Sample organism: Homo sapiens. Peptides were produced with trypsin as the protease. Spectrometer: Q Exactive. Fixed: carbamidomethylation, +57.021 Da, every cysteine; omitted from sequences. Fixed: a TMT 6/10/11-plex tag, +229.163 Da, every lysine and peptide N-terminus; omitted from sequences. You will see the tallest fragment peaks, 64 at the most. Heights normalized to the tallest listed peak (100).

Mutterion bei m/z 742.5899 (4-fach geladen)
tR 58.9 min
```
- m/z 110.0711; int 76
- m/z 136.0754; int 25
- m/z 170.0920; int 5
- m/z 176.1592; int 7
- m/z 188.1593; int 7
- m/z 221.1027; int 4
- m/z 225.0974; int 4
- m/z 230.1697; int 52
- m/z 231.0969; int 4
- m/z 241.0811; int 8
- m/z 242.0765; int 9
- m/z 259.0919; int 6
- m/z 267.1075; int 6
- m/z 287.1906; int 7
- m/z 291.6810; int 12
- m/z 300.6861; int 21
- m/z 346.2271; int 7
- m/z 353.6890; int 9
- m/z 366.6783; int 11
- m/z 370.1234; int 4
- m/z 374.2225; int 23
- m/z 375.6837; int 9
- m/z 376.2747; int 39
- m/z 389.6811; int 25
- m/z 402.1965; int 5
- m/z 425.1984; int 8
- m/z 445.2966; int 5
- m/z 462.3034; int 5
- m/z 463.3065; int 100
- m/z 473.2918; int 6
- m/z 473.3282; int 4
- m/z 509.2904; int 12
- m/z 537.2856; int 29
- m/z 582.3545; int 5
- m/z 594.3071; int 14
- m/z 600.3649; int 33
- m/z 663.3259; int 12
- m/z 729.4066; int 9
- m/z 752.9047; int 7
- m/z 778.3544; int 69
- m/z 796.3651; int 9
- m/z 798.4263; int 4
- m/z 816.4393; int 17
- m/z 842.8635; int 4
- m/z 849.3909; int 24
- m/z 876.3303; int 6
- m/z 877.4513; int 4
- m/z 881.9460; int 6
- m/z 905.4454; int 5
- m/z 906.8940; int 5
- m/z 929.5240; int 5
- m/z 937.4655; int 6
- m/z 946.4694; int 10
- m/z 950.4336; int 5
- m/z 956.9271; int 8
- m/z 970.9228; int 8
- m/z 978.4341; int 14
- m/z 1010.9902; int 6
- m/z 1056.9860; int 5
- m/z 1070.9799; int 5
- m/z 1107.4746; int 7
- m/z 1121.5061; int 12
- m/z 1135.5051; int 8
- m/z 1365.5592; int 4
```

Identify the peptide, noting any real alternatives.
  GSYGS[+79.9663]DAEEEEYRQQLSEHSK, 0.99

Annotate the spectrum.
imm H 110.0711 | imm Y 136.0754 | int HS 225.0974 | cleaved tag 230.1697 | int EE-CO 231.0969 | int EE-H2O 241.0811 | int EE 259.0919 | int EH 267.1075 | b1 287.1906 | y3-H2O²⁺ 291.6810 | y3²⁺ 300.6861 | a2 346.2271 | b2 374.2225 | y1 376.2747 | y2-H2O 445.2966 | y2 463.3065 | a3 509.2904 | b3 537.2856 | y3-H2O 582.3545 | b4 594.3071 | y3 600.3649 | b5-H3PO4 663.3259 | y4 729.4066 | y10²⁺ 752.9047 | b6-H3PO4 778.3544 | y5-H2O 798.4263 | y5 816.4393 | b13-H3PO4²⁺ 842.8635 | b7-H3PO4 849.3909 | b6 876.3303 | y12²⁺ 881.9460 | b14-H3PO4²⁺ 906.8940 | y6 929.5240 | y13-H2O²⁺ 937.4655 | y13²⁺ 946.4694 | b15-H3PO4²⁺ 970.9228 | b8-H3PO4 978.4341 | y14²⁺ 1010.9902 | b17-H3PO4²⁺ 1070.9799 | b9-H3PO4 1107.4746 | b18-H3PO4²⁺ 1135.5051 | b11-H3PO4 1365.5592

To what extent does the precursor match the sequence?
Calc. m/z 742.5907, error -1.1 ppm.